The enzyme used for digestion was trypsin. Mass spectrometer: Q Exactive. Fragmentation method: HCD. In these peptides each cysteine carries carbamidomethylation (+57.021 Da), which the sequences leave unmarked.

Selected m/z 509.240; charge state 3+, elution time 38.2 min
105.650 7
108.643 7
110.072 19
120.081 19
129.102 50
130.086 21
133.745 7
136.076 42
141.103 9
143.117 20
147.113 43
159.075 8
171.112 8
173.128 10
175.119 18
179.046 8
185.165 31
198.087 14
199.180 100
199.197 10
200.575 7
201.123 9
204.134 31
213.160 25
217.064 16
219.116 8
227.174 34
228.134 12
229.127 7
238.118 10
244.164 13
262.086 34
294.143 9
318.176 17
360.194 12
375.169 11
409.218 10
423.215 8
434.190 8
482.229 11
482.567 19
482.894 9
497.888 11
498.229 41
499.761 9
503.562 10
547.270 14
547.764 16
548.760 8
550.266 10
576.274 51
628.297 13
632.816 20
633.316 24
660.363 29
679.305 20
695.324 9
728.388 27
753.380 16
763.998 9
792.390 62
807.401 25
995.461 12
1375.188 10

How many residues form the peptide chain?
A total of 14 residues.

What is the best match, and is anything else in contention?
1) M(ox)NLGVGAYRDDNGK (secure)

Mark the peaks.
y11++ 576.274
y1-H2O 129.102
y1 147.113
imm. Y 136.076
y9++ 498.229
b2 262.086
y2 204.134
y12++ isotope 633.316
y1-NH3 130.086
y12++ 632.816
y3 318.176
y10++ 547.764
b2-CH4SO 198.087
int(VGA) 228.134
y9 995.461
b3 375.169
prec-NH3+++ 503.562

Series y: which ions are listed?
y1, y2, y3, y9, y10, y11 and y12.

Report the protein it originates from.
Aspartate aminotransferase, mitochondrial (Got2, P05202), residues 60 to 73.

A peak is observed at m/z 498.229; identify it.
The signal at m/z 498.229 corresponds to y9++, namely the last 9 residues (GAYRDDNGK), charge 2+.

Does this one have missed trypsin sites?
1, C-terminal to R9.